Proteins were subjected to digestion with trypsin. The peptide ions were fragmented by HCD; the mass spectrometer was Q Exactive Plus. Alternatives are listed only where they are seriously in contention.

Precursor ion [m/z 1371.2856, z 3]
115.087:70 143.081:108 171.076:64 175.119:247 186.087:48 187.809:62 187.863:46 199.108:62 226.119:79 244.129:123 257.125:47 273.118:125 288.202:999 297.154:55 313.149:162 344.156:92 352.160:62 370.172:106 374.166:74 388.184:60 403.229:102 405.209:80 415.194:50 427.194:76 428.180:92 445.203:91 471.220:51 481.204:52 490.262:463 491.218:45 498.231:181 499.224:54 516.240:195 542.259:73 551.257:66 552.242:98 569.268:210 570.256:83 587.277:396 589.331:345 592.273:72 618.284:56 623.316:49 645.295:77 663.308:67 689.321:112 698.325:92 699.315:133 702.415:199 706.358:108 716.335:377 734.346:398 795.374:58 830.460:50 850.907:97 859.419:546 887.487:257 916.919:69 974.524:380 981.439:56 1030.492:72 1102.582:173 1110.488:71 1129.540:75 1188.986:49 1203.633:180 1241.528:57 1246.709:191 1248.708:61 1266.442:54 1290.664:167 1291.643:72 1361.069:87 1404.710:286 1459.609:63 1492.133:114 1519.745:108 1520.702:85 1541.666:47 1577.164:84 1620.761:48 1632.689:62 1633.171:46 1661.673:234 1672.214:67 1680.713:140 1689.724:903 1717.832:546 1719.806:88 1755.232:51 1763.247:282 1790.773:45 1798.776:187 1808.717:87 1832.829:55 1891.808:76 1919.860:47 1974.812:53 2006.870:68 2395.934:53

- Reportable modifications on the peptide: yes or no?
  Nope.

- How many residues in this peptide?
  The peptide is 38 residues long.

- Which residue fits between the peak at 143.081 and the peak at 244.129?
  The residue mass of threonine (T) is 101.048, which matches the gap of 101.048.

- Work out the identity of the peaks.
  y1+ 175.119; y2+ 288.202; y3+ 403.229; y4+ 490.262; y5+ 589.331; y6+ 702.415; y7+ 830.460; y8+ 887.487; y9+ 974.524; y10+ 1102.582; y11+ 1203.633; y12+ 1290.664; y13+ 1404.710; y14+ 1519.745; y15+ 1620.761; y16+ 1717.832; y16++ 859.419; y17+ 1832.829; y17++ 916.919; y18+ 1919.860; y26++ 1492.133; y27++ 1541.666; y30++ 1689.724; y32++ 1798.776; b2+ 143.081; b3+ 244.129; b5+ 388.184; b6+ 516.240; b7+ 587.277; b8+ 734.346; b11+ 1030.492; y16-NH3++ 850.907; b3-H2O+ 226.119; b4-H2O+ 313.149; b5-H2O+ 370.172; b6-H2O+ 498.231; b7-H2O+ 569.268; b7-NH3+ 570.256; b8-H2O+ 716.335; b22-H2O++ 1188.986; b31-H2O++ 1632.689; b31-NH3++ 1633.171; a2+ 115.087; internal-GQ 186.087; internal-PT 199.108; internal-GQA 257.125; internal-SGQ 273.118; internal-PQA 297.154; internal-SGQA 344.156; internal-TSGQ 374.166; internal-PTDN 428.180

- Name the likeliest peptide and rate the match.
  AATSGQAFPQAVFDHWEMMSSDPTDNSTQSGQIVSDIR
Confidence: 0.99
Other possibilities: n/a

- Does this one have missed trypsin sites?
  None.